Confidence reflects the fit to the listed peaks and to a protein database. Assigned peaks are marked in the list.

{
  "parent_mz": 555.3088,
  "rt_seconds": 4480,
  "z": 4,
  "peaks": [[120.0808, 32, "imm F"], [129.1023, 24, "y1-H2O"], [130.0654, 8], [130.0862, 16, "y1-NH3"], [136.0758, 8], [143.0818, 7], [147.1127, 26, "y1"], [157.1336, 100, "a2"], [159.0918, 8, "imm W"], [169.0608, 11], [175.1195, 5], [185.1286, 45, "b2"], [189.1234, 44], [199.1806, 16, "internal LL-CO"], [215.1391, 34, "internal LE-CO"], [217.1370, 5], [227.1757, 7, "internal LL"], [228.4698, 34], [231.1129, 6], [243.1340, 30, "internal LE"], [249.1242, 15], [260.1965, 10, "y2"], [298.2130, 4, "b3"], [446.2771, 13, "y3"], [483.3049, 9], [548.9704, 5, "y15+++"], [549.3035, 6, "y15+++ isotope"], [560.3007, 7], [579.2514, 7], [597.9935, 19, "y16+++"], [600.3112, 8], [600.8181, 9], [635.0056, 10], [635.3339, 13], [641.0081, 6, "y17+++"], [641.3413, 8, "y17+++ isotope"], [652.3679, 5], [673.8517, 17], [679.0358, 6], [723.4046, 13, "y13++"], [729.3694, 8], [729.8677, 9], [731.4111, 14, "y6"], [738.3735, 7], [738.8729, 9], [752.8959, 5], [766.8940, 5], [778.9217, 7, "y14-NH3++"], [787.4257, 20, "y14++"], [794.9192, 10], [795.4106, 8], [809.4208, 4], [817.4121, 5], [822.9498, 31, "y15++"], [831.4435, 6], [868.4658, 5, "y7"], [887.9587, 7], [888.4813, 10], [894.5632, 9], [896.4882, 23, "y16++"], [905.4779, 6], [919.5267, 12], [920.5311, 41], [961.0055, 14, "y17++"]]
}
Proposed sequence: ALLEFAQGRPLGPHGLDWLK
How sure: firm
Modified residues: none | Elemental formula: C104H160N28O26 | Theoretical neutral mass: 2217.2059 Da | Precursor error: +0.1 ppm | Share of listed intensity explained: 58% | Source protein: DNA-directed RNA polymerase, mitochondrial (POLRMT, O00411) | Species: Homo sapiens | Observed mass: 2217.206 Da

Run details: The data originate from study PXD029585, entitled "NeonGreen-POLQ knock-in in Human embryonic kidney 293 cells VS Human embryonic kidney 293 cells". Species: Homo sapiens. Recorded for this sample: strain: HEK-293T; material: nuclear extract; extract: mNeonGreen-Trap immunoprecipitation. The protease here was trypsin. Fragmentation was carried out by HCD, with Orbitrap Exploris 480 as the instrument.